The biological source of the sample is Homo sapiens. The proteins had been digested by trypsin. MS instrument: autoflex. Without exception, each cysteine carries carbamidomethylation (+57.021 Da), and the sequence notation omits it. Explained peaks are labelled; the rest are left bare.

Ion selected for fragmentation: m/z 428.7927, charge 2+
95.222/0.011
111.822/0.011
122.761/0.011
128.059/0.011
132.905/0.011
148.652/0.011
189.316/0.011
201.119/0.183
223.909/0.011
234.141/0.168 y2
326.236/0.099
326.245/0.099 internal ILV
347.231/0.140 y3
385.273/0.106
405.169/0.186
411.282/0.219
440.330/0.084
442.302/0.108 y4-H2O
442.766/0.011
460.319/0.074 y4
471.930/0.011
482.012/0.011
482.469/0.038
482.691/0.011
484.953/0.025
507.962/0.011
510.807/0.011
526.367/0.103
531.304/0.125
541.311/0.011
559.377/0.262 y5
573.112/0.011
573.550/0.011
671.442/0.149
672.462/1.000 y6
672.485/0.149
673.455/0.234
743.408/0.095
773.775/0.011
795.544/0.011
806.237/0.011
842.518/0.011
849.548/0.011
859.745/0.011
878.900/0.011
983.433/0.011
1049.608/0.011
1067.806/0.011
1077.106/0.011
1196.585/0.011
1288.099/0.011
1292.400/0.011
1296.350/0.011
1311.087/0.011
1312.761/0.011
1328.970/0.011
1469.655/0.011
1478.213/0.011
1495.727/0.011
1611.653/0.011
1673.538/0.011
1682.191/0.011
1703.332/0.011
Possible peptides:
* AILVLLSK (high, 99%)
Formula: C41H77N9O10; Calculated monoisotopic mass: 855.5793 Da; Precursor mass error: -9.9 ppm; Matched intensity: 45%; Bond coverage: 5 of 7; Protein match: MHC class II regulatory factor RFX1 (RFX1, P22670); Measured neutral mass: 855.571 Da